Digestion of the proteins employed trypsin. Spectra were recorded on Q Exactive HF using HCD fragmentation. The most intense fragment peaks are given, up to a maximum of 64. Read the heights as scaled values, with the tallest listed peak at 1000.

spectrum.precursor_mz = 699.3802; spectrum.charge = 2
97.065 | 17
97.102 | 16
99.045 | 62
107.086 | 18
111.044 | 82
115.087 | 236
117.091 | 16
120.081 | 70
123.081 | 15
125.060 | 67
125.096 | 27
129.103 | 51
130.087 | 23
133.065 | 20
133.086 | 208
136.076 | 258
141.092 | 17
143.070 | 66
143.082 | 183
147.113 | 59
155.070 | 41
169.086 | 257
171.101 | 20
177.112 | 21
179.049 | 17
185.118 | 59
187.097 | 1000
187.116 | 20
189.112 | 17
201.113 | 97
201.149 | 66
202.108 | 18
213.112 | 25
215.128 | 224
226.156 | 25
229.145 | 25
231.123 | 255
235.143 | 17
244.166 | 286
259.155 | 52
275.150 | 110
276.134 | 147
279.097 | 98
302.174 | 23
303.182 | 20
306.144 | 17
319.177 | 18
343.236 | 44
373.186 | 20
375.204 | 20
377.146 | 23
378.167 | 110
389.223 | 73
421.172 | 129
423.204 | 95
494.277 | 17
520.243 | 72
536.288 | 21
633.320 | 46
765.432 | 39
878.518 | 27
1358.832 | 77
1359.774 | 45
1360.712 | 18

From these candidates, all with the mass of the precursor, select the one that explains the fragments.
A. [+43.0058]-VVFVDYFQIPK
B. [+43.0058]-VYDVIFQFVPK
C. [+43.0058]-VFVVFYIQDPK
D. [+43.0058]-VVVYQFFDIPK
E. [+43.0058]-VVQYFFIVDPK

(B)

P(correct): 0.90
Fragment assignments: a1 = 115.09; Imm-F = 120.08; y1-H2O = 129.10; y1-NH3 = 130.09; Imm-Y = 136.08; b1 = 143.08; y1 = 147.11; y2-H2O = 226.16; y2 = 244.17; b2 = 306.14; y3 = 343.24; internal-QFV = 375.20; internal-YDV = 378.17; internal-IFQ = 389.22; b3 = 421.17; internal-FQF = 423.20; b4 = 520.24; internal-IFQF = 536.29; b5 = 633.32; y6 = 765.43; y7 = 878.52